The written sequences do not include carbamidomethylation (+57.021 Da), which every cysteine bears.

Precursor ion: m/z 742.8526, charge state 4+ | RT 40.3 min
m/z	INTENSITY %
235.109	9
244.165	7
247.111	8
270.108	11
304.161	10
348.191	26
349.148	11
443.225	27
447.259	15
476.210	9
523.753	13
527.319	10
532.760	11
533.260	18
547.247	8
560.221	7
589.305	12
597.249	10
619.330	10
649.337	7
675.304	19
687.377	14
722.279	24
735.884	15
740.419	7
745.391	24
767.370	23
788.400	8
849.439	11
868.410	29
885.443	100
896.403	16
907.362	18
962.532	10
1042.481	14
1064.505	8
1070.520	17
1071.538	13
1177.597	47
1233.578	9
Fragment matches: y2 +ER = 304.16, y4 +GD = 476.21, y5 +A = 547.25, y6 +Q = 675.30, y8 +PL = 885.44, y8++ = 443.23, y10 +GQ = 1070.52, y11 +Y = 1233.58, y17++ = 896.40, b5 = 619.33, b10 = 1064.51, b10++ = 532.76, b11 +I = 1177.60, b11++ = 589.31, b15++ = 767.37, b17++ +MA = 868.41, b20++ +YGQ = 1042.48, b10-H2O++ = 523.75, internal AY = 235.11, internal PGD = 270.11
Match: DRHPITEGSAIPGDSMAYGQPLQAGDER (strong, 90%)
Modified residues: none
Molecular formula: C124H194N38O45S
Precursor error: +1.1 ppm
Matched intensity: 60%
Backbone bonds with an ion: 11 of 27
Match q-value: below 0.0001
Observed mass: 2967.381 Da

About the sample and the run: Sampled organism(s): Arabidopsis thaliana. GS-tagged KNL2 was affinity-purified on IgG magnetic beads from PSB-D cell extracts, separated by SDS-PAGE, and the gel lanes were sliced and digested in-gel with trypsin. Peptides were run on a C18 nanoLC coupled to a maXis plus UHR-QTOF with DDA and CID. Recorded for this sample: extract: IgG bead affinity purification, in-gel tryptic digest. Cleaved with trypsin. The instrument used was maXis.